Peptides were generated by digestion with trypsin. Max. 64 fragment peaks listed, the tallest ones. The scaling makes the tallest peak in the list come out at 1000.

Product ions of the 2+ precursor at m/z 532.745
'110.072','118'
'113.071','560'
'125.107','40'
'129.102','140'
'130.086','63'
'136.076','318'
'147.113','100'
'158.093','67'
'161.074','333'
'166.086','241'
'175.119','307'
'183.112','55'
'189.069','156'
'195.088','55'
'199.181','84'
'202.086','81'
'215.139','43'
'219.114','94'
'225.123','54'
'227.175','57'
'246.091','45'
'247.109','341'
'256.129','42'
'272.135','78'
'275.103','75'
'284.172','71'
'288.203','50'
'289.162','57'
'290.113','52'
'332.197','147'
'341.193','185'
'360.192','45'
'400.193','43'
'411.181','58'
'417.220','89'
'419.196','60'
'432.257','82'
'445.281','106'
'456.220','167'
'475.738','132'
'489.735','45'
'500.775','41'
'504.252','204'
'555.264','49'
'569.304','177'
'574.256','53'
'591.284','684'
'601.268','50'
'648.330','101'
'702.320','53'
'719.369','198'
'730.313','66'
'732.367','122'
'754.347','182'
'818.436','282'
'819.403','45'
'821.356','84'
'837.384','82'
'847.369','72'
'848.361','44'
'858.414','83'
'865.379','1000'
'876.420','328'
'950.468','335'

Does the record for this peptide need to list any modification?
The answer is no.

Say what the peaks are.
y1 +K	147.113
y2 +H	284.172
y3 +G	341.193
y4 +D	456.220
y5 +I	569.304
y6 +Y	732.367
y7 +S	819.403
y8 +G	876.420
b2 +GM	189.069
b3 +G	246.091
y1-H2O	129.102
y1-NH3	130.086
y8-H2O	858.414
a2	161.074
imm(H)	110.072
imm(Y)	136.076

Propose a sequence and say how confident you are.
GMGSYIDGHK
Probability: 0.99

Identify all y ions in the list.
y1, y2, y3, y4, y5, y6, y7 and y8.

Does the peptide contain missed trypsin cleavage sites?
None present.

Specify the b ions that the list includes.
b2 and b3.